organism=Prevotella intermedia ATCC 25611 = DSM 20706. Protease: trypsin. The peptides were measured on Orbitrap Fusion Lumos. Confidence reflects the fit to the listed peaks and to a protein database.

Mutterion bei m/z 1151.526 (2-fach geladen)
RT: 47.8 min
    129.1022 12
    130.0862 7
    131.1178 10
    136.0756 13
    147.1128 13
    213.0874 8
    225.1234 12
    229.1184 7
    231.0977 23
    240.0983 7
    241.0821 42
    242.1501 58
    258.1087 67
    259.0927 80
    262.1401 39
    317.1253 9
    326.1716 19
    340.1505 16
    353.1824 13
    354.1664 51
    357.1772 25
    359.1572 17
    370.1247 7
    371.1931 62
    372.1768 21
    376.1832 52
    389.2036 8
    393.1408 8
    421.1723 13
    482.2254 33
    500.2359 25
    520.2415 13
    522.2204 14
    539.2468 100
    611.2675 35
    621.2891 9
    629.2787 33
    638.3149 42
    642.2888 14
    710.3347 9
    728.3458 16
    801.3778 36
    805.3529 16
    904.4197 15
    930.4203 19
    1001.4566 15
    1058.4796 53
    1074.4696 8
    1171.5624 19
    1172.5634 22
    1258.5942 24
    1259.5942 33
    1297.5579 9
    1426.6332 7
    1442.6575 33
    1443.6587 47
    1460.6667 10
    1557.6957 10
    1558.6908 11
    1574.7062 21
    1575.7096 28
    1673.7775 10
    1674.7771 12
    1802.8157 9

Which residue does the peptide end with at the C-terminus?
Lysine, i.e. K.

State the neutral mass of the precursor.
2301.037 Da, obtained as 2 × (m/z − 1.00728).

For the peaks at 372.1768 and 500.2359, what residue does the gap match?
Observed 128.0591, residue mass 128.0586, matched to glutamine (Q).

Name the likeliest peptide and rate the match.
EELQEVNW(ox)SLGAEYVYNDK (0.90)

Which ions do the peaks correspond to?
* 129.1022 = y1-H2O
* 130.0862 = y1-NH3
* 136.0756 = Y immonium
* 147.1128 = y1
* 229.1184 = int. EV
* 231.0977 = a2
* 240.0983 = int. QE-H2O
* 241.0821 = b2-H2O
* 242.1501 = int. LQ
* 258.1087 = int. QE
* 259.0927 = b2
* 262.1401 = y2
* 317.1253 = int. NW(ox)
* 353.1824 = int. ELQ-H2O
* 354.1664 = b3-H2O
* 357.1772 = int. QEV
* 359.1572 = y3-NH3
* 371.1931 = int. ELQ
* 372.1768 = b3
* 376.1832 = y3
* 393.1408 = int. YND
* 421.1723 = int. GAEY
* 482.2254 = b4-H2O
* 500.2359 = b4
* 522.2204 = y4-NH3
* 539.2468 = y4
* 611.2675 = b5-H2O
* 621.2891 = y5-NH3
* 629.2787 = b5
* 638.3149 = y5
* 710.3347 = b6-H2O
* 728.3458 = b6
* 801.3778 = y6
* 930.4203 = y7
* 1001.4566 = y8
* 1058.4796 = y9
* 1171.5624 = y10
* 1172.5634 = y10+i
* 1258.5942 = y11
* 1259.5942 = y11+i
* 1442.6575 = y12-H2O
* 1443.6587 = y12-H2O+i
* 1460.6667 = y12
* 1557.6957 = y13-NH3
* 1558.6908 = y13-NH3+i
* 1574.7062 = y13
* 1575.7096 = y13+i
* 1673.7775 = y14
* 1674.7771 = y14+i
* 1802.8157 = y15

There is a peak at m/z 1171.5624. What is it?
Assignment for m/z 1171.5624: y10, i.e. the last 10 residues (LGAEYVYNDK), charge 1+.